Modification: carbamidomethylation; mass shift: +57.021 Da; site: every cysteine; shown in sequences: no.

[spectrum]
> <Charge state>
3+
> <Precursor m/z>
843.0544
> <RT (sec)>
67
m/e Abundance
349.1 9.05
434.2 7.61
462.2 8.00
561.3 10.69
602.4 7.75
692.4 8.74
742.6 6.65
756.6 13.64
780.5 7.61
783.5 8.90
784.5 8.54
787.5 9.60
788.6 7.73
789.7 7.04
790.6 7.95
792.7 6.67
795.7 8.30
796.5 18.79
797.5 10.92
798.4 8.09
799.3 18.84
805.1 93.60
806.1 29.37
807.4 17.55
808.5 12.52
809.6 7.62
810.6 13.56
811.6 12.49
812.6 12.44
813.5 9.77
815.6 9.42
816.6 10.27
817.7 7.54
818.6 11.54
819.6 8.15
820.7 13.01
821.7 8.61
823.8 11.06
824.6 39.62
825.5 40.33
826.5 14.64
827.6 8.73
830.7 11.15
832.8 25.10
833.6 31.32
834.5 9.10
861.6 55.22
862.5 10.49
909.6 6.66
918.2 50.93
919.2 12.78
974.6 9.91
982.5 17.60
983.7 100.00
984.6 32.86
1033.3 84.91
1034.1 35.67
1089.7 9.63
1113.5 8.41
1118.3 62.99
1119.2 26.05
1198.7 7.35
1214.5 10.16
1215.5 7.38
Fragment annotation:
* 783.5 = y7
* 756.6 = y14++
* 805.1 = y15++ +P
* 861.6 = y16++ +L
* 918.2 = y17++ +L
* 983.7 = y18++ +M
* 1033.3 = y19++ +V
* 1089.7 = y20++ +L
* 1118.3 = y21++ +G
* 799.3 = y22+++ +C
* 349.1 = b3 +MCG
* 462.2 = b4 +L
* 561.3 = b5 +V
* 692.4 = b6 +M
* 742.6 = b13-H2O++
Match: MCGLVMLLPHGYEGQGPEHSSAR picked at isotope +1
Estimated confidence: 50%
Other contenders: something unlisted, 50%
Neutral mass: 2526.141 Da (M+1 peak)

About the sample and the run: Digestion was done with trypsin. Mass spectrometer used: LTQ Orbitrap Velos. Fragment masses are of low resolution, good to about 0.5 m/z.